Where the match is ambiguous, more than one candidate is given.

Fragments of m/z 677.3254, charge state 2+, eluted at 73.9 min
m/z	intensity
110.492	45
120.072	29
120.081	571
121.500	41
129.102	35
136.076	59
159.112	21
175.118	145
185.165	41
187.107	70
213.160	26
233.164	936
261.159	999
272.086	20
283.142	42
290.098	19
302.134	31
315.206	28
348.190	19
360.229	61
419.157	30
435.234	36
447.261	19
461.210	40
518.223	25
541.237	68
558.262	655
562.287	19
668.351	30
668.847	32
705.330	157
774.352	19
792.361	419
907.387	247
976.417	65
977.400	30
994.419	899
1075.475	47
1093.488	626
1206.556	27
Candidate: FLVSDSFPGNDR
Estimated confidence: confident, 99%
Competing matches: none found
Modified residues: none
Chemical formula: C60H88N16O20
Error: +0.1 ppm
Share of listed intensity explained: 93%
Cleavages seen: 8 of 11
Residues the ladder does not order: F1-L2, G9-D11
Peak annotations: 120.081 = Imm-F, 159.112 = int VS-CO, 175.118 = y(1), 185.165 = int LV-CO, 187.107 = int VS, 213.160 = int LV, 233.164 = a(2), 261.159 = b(2), 272.086 = int SDS-H2O, 290.098 = int SDS, 302.134 = int VSD, 360.229 = b(3), 447.261 = b(4), 461.210 = y(4), 541.237 = y(5)-NH3, 558.262 = y(5), 562.287 = b(5), 705.330 = y(6), 774.352 = y(7)-H2O, 792.361 = y(7), 907.387 = y(8), 976.417 = y(9)-H2O, 977.400 = y(9)-NH3, 994.419 = y(9), 1075.475 = y(10)-H2O, 1093.488 = y(10)

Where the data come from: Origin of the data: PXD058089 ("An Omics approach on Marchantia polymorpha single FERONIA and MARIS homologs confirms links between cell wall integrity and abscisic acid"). The sample comes from Marchantia polymorpha. Sample conditions: run type: fraction series; material: thallus with rhizoids; pooled conditions: Tak-1, Tak-2, Mpfer-1, Mpmri-1; extract: strong cation exchange fractionation; fraction: SCX fraction 8. Peptides were produced with trypsin as the protease. Instrument = Q Exactive Plus; fragmentation = HCD.